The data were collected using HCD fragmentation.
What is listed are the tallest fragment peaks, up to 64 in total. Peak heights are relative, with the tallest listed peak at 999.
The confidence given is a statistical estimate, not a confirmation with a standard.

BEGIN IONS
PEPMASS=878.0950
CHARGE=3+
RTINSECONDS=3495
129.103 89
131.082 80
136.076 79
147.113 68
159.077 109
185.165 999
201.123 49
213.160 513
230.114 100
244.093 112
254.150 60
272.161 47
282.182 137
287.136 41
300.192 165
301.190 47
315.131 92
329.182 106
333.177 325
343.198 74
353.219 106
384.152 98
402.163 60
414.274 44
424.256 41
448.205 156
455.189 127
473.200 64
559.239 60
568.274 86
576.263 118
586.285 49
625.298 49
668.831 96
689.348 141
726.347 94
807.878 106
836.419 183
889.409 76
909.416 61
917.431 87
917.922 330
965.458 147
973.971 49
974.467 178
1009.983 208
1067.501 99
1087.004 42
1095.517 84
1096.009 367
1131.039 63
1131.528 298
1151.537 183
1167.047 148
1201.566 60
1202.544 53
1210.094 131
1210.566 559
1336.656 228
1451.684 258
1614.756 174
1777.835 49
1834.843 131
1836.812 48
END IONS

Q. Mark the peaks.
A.
  185.165 a2
  1210.566 y22²⁺
  213.160 b2
  1096.009 y19²⁺
  917.922 y15²⁺
  333.177 y3
  1131.528 y20²⁺
  1451.684 y12
  1336.656 y11
  1009.983 y17²⁺
  1151.537 y9
  836.419 y7
  974.467 y16²⁺
  1614.756 y13
  300.192 b3
  448.205 y4
  1167.047 y21²⁺
  965.458 y8
  689.348 y6
  282.182 b3-H2O
  1834.843 y15
  576.263 y5
  244.093 QD internal
  159.077 SA internal
  353.219 b4-H2O
  807.878 y13²⁺
  230.114 SAA internal
  1067.501 y18²⁺
  668.831 y11²⁺
  726.347 y12²⁺
  315.131 AAGD internal
  129.103 y1-H2O
  131.082 SA-CO internal
  136.076 immonium Y
  889.409 y14²⁺
  343.198 LSAA internal
  147.113 y1
  909.416 y15-NH3²⁺
  1201.566 y22-H2O²⁺
  254.150 LSA-H2O internal
  559.239 y5-NH3
  1777.835 y14
  201.123 LS internal
  272.161 LSA internal
  1087.004 y19-H2O²⁺
  287.136 SAAG internal
  424.256 b5-H2O

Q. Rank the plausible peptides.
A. VLSAAGDALGYYN(deam)GKWEFLQDGEK
Reliability: near certain

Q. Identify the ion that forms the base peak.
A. m/z 185.165 is assigned as a2, that is, the first 2 residues (VL), charge 1+, minus CO.

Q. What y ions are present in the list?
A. y1, y3, y4, y5, y6, y7, y8, y9, y11, y12, y13, y14, y15, y16, y17, y18, y19, y20, y21 and y22.

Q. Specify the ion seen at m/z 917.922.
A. The peak at m/z 917.922 is the ion y15²⁺, which here means the last 15 residues (GYYNGKWEFLQDGEK), charge 2+.